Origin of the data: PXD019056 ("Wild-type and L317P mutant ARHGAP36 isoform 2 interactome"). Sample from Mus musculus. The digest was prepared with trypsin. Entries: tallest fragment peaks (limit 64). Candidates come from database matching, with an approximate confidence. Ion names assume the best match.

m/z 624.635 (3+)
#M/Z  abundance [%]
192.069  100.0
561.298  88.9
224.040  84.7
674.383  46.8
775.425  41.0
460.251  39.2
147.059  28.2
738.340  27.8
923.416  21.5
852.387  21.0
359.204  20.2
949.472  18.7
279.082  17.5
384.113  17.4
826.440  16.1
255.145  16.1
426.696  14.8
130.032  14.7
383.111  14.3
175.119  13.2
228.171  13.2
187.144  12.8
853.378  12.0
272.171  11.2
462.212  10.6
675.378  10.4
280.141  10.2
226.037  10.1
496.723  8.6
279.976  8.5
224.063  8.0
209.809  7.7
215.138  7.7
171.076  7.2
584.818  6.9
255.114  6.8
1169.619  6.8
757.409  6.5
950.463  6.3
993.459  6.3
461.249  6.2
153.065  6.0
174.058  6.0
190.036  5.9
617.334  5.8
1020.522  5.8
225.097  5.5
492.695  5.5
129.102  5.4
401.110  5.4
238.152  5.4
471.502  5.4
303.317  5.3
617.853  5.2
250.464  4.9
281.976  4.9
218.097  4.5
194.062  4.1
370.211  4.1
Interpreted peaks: 175.119 is y1, 272.171 is y2, 359.204 is y3, 460.251 is y4, 561.298 is y5, 674.383 is y6, 775.425 is y7, 949.472 is y8, 1020.522 is y9, 280.141 is b3, 738.340 is b7, 852.387 is b8, 426.696 is b8^2, 923.416 is b9, 462.212 is b9^2, 255.145 is y2-NH3, 757.409 is y7-H2O, 187.144 is int. TL-CO, 215.138 is int. TL
What it could be:
1. AAHTEDINAC[Propionamide]TLTTSPR [secure, 99%]
Modifications: propionamide on C10
Monoisotopic mass: 1870.8843 Da
Intensity explained: 46%
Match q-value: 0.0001
Protein match: RAF proto-oncogene serine/threonine-protein kinase (Raf1, Q99N57)
Precursor neutral mass: 1870.883 Da
Residues the ladder does not order: A1-H3, T4-I7